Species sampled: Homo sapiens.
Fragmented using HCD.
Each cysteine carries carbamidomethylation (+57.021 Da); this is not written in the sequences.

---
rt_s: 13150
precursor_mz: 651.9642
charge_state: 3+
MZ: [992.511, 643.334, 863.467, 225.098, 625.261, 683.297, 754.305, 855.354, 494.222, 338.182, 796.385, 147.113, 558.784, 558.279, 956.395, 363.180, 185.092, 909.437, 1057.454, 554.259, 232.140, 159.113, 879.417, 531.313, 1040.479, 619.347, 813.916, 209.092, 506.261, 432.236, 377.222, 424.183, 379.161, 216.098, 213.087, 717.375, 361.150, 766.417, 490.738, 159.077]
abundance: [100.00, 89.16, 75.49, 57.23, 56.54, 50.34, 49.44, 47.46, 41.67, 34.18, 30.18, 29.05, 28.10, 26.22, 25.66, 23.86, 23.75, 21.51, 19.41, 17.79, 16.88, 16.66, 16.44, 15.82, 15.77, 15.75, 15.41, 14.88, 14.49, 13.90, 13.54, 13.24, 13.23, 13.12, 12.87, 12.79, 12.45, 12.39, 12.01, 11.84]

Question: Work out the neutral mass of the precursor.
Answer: Result 1952.871 Da; calc: (m/z − 1.00728) × 3.

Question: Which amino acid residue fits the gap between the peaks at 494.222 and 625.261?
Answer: Measured gap 131.039 versus residue mass 131.040: a match to methionine (M).

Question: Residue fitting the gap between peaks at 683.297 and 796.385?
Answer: The gap is 113.088, which matches leucine or isoleucine (L/I), residue mass 113.084.

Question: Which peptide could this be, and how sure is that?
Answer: {"SHISEELTTTTEMMMGR": "high"}

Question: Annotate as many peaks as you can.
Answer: b_2 = 225.098, y_2 = 232.140, b_3 = 338.182, y_3 = 363.180, b_9-H2O++ = 490.738, y_4 = 494.222, b_5 = 554.259, y_5 = 625.261, b_6 = 683.297, y_6 = 754.305, b_7 = 796.385, y_7 = 855.354, b_8-H2O = 879.417, y_8 = 956.395, y_9 = 1057.454